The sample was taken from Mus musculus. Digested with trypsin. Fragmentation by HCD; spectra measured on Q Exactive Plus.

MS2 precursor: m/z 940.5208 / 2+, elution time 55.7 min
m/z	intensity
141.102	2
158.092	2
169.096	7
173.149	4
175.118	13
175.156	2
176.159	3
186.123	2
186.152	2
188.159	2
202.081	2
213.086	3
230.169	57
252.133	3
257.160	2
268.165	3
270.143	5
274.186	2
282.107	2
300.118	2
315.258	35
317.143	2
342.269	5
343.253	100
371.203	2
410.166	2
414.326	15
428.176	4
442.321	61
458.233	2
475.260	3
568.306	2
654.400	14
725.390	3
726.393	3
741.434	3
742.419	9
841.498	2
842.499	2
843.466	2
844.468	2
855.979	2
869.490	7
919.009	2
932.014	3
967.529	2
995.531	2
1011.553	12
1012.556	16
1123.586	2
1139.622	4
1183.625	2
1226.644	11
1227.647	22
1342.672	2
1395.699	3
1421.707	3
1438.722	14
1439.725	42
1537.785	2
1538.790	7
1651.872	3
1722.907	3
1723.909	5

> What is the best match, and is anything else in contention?
[+229.1629]-LVPDSQPATPAVSNVR 99%

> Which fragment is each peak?
y1 = 175.118, y2 = 274.186, y4 = 475.260, y7 = 742.419, y8 = 843.466, y10 = 1011.553, y11 = 1139.622, y12 = 1226.644, y14 = 1438.722, y15 = 1537.785, b1 = 343.253, b2 = 442.321, b4 = 654.400, b5 = 741.434, b6 = 869.490, y1-NH3 = 158.092, y2-NH3 = 257.160, y3-NH3 = 371.203, y4-NH3 = 458.233, y7-NH3 = 725.390, y14-NH3 = 1421.707, a1 = 315.258, a2 = 414.326, a6 = 841.498, precursor-NH3 2+ = 932.014, PA-CO internal = 141.102, PA internal = 169.096, SN internal = 202.081, PD internal = 213.086, PAT-H2O internal = 252.133, PAV internal = 268.165, PAT internal = 270.143, PDS-H2O internal = 282.107, PDS internal = 300.118, PDSQ internal = 428.176, PAVSNV internal = 568.306, intact tag = 230.169

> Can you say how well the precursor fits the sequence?
Theoretical m/z 940.5256; mass error -5.1 ppm.

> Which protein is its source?
Structural maintenance of chromosomes flexible hinge domain-containing protein 1 (Smchd1, Q6P5D8), residues 1492 to 1507.

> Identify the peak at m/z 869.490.
mz=869.490; ion=b6; description=the first 6 residues (LVPDSQ), charge 1+